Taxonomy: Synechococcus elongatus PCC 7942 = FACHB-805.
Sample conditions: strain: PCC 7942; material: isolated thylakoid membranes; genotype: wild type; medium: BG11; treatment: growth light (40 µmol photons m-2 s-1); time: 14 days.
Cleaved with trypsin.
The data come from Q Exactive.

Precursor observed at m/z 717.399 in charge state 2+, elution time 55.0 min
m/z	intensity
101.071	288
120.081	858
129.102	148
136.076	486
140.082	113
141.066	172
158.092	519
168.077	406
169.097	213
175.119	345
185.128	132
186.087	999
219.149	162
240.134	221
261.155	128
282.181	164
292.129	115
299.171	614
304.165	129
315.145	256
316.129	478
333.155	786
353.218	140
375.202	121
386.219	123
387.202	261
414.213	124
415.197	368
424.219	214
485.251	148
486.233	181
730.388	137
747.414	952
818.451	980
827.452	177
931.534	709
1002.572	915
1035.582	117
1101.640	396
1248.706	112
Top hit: QGFVAIAPAIYQR 0.99
Mods: none
Formula: C67H104N18O17
Explained intensity: 84%
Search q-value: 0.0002
Precursor neutral mass: 1432.783 Da
Marked peaks:
ion	m/z
a1	101.071
imm. F	120.081
imm. Y	136.076
a2	158.092
b2-H2O	168.077
int. AP	169.097
y1	175.119
int. AI	185.128
b2	186.087
int. APA	240.134
int. IAP	282.181
int. YQ	292.129
int. GFV	304.165
b3-H2O	315.145
b3-NH3	316.129
b3	333.155
int. AIAP	353.218
int. GFVA	375.202
b4-H2O	414.213
b4-NH3	415.197
b5-H2O	485.251
b5-NH3	486.233
y6-NH3	730.388
y6	747.414
y7	818.451
y8	931.534
y9	1002.572
y10	1101.640
y11	1248.706